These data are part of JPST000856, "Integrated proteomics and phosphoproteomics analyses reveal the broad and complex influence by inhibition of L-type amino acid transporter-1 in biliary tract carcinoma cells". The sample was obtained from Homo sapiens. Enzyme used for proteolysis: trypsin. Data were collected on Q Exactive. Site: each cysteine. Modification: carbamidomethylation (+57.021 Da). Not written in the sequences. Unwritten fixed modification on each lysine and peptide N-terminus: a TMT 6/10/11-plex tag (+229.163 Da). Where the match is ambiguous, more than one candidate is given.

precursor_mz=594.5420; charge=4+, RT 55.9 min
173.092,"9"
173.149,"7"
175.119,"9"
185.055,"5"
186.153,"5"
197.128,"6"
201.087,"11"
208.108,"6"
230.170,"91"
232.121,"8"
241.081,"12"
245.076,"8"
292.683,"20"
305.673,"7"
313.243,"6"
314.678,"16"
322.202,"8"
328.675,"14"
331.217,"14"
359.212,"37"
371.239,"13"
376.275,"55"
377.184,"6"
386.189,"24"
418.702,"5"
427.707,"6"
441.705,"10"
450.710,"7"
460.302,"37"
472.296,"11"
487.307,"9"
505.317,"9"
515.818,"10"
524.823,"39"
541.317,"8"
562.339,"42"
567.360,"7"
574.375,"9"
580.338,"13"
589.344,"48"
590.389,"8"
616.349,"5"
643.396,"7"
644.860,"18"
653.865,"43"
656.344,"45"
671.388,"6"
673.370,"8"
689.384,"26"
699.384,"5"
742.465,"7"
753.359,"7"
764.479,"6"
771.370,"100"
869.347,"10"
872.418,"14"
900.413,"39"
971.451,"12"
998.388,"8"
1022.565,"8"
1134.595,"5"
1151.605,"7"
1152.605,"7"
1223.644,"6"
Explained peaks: 771.370 = b5-H3PO4 | 230.170 = cleaved tag | 376.275 = y1 | 589.344 = y6 2+ | 656.344 = b4-H3PO4 | 653.865 = y7 2+ | 562.339 = y3 | 900.413 = b6-H3PO4 | 524.823 = y5 2+ | 359.212 = b1 | 460.302 = y4 2+ | 689.384 = y8 2+ | 644.860 = y7-H2O 2+ | 331.217 = a1 | 580.338 = y6-H2O 2+ | 971.451 = b7-H3PO4 | 472.296 = b2 | 201.087 = internal EA | 869.347 = b5 | 515.818 = y5-H2O 2+ | 173.092 = internal EA-CO | 505.317 = y2 | 487.307 = y2-H2O | 245.076 = internal DE | 998.388 = b6 | 673.370 = internal EEKG | 541.317 = b3-H3PO4 | 616.349 = internal EEK
Candidate peptides:
1) EIS(ph)DDEAEEEKGEK [99%]
Formula: C88[13C]12H163N19[15N]3O41P; Theoretical neutral mass: 2374.1397 Da; Intensity explained: 71%; Bond coverage: 11 of 13; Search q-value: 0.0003; Order not fixed by the main ion series: S3-D5